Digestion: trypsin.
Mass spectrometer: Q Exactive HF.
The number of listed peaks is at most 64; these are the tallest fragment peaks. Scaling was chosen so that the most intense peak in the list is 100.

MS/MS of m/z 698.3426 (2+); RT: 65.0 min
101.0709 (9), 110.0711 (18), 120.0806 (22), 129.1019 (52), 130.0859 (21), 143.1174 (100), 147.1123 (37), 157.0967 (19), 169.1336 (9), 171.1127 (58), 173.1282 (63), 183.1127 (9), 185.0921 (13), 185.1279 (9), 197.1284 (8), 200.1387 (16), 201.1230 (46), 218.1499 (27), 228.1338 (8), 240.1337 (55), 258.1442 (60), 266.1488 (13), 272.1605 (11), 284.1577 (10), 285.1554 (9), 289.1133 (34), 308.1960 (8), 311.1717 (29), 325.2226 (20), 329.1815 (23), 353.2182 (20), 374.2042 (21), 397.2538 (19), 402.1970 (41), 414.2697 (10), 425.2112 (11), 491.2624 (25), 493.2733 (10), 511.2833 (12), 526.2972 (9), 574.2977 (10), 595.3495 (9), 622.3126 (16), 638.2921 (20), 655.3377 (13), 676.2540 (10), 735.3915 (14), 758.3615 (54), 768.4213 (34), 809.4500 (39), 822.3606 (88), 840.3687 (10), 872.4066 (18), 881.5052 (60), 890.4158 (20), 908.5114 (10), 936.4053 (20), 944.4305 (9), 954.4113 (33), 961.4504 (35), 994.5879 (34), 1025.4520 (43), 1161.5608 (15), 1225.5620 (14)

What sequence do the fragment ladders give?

The 2+ precursor ion, m/z 698.3426, has neutral mass 1394.671 Da.

The y ions, taken from the C-terminus, build up from water plus a proton (19.018):
y1 147.1123: +128.0945 = K
y2 218.1499: +71.0376 = A
y4 491.2624: +273.1125 = a mass that would fit C(+57.02) + L/I, or S + W
y5 638.2921: +147.0297 = M(+15.99)
y ion 840.3687: +202.0766 = a mass that would fit A + M, or D + S, or T + T
y ion 954.4113: +114.0426 = N
y ion 1025.4520: +71.0407 = A
y ion 1225.5620: +200.1100 = a mass that would fit L/I + S, or T + V
From the end of the y ladder to the whole peptide (MH+): 170.12 = a mass that would fit A + V, or G + L/I

b ladder, starting at 1.007 for a proton, read from the N-terminus:
b2 171.1127: +170.1054 = a mass that would fit A + V, or G + L/I
b3 258.1442: +87.0315 = S

The complement of y 1025.4520 lies 113.09 from b 258.1442: L/I

What the steps support is <gap 170.1054>SLAN<gap 202.0766>M[Oxidation]<gap 273.1125>AK; they leave the rest open. L is written for L/I.

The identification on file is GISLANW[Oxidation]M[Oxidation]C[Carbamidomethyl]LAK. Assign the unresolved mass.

170.1054 = GI (calculated 170.106)
202.0766 = W[Oxidation] (calculated 202.074)
273.1125 = C[Carbamidomethyl]L (calculated 273.115)
Peptide mass: 1394.669 Da (calculated).

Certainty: strong, 90%
Identified fragments:
129.1019  y1-H2O
130.0859  y1-NH3
143.1174  a2
147.1123  y1
171.1127  b2
200.1387  y2-H2O
201.1230  y2-NH3
218.1499  y2
240.1337  b3-H2O
258.1442  b3
272.1605  internal SLA
353.2182  b4-H2O
491.2624  y4
574.2977  y5-CH4SO
638.2921  y5
840.3687  y6
890.4158  y7-CH4SO
954.4113  y7
961.4504  y8-CH4SO
1025.4520  y8
1161.5608  y10-CH4SO
1225.5620  y10